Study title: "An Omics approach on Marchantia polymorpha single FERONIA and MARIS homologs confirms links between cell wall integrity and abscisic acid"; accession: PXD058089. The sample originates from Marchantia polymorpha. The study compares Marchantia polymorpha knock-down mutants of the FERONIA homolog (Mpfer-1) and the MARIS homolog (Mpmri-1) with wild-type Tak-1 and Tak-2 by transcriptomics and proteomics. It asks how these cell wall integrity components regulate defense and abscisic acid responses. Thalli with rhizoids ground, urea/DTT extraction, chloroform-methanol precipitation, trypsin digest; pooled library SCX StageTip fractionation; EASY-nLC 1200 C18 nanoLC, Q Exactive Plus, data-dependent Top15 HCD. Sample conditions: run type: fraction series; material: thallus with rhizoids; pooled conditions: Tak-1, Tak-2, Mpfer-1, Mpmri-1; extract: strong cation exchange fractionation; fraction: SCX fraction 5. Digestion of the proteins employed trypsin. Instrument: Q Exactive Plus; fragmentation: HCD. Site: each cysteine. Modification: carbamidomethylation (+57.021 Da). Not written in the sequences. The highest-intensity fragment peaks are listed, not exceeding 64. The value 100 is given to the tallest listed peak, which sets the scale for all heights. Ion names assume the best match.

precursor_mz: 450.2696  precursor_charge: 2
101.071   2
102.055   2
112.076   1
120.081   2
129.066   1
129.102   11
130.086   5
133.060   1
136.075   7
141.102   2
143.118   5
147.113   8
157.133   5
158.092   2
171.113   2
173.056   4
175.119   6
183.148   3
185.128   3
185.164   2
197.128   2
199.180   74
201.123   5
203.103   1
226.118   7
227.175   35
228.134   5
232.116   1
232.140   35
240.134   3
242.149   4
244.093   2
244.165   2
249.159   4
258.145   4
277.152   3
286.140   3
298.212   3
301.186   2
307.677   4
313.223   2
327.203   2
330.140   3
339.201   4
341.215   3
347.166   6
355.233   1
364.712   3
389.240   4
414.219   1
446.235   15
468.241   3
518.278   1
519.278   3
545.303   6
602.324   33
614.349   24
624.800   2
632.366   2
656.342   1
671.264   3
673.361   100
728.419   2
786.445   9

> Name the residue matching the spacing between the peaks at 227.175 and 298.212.
gap=71.037; residue=alanine (A); residue mass=71.037

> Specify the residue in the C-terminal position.
Arginine, i.e. R.

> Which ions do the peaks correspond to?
{"y_1+": 175.119, "y_2+": 232.140, "y_3+": 347.166, "y_4+": 446.235, "y_5+": 545.303, "y_6+": 602.324, "y_7+": 673.361, "y_8+": 786.445, "b_2+": 227.175, "b_3+": 298.212, "b_4+": 355.233, "y_1-NH3+": 158.092, "y_3-NH3+": 330.140, "a_2+": 199.180, "internal-AG-CO": 101.071, "internal-AG": 129.066, "internal-LA-CO": 157.133, "internal-DG": 173.056, "internal-LA": 185.128, "internal-AGV": 228.134, "internal-LAG": 242.149, "internal-AGVV": 327.203, "internal-LAGV": 341.215}

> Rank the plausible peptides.
1. LLAGVVDGR	0.99

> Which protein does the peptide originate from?
5-methyltetrahydropteroyltriglutamate--homocysteine S-methyltransferase (Mp_1g04570, A0AAF6ALH6), residues 368 to 376; it is shared, with other genes numbering 1.

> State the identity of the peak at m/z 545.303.
m/z 545.303 is assigned as y_5+, that is, the last 5 residues (VVDGR), charge 1+.

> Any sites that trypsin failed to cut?
Zero missed sites.